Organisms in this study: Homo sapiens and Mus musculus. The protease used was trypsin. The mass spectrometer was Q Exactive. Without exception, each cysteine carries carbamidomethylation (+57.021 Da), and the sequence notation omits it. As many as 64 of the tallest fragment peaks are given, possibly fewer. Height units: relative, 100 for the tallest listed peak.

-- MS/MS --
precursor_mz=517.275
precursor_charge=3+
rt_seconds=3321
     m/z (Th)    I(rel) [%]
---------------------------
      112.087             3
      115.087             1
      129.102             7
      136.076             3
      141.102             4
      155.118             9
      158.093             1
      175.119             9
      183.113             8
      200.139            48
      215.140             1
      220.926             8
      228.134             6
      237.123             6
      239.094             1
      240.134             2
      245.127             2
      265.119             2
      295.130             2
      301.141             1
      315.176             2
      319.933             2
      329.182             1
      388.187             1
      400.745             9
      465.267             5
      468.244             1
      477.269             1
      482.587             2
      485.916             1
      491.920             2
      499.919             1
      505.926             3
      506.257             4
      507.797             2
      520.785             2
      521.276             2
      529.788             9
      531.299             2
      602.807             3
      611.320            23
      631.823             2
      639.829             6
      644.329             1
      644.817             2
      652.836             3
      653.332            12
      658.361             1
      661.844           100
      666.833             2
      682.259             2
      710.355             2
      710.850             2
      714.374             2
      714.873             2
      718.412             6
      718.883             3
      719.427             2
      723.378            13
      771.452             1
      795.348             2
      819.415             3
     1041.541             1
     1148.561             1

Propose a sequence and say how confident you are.
NITYEELRNKNR (prob. 99%)

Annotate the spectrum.
imm R-NH3 at 112.087 | imm Y at 136.076 | y1-NH3+ at 158.093 | y1+ at 175.119 | a2+ at 200.139 | int. IT at 215.140 | b2+ at 228.134 | int. TY-CO at 237.123 | int. TY at 265.119 | b3+ at 329.182 | y6++ at 400.745 | y7++ at 465.267 | y8-H2O++ at 520.785 | y8-NH3++ at 521.276 | y8++ at 529.788 | y4+ at 531.299 | y9-NH3++ at 602.807 | y9++ at 611.320 | y10-H2O++ at 652.836 | y10-NH3++ at 653.332 | y10++ at 661.844 | y8-NH3+ at 1041.541

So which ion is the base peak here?
For m/z 661.844, the assignment is y10++: the last 10 residues (TYEELRNKNR), charge 2+.

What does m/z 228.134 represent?
m/z 228.134 represents b2+, namely the first 2 residues (NI), charge 1+.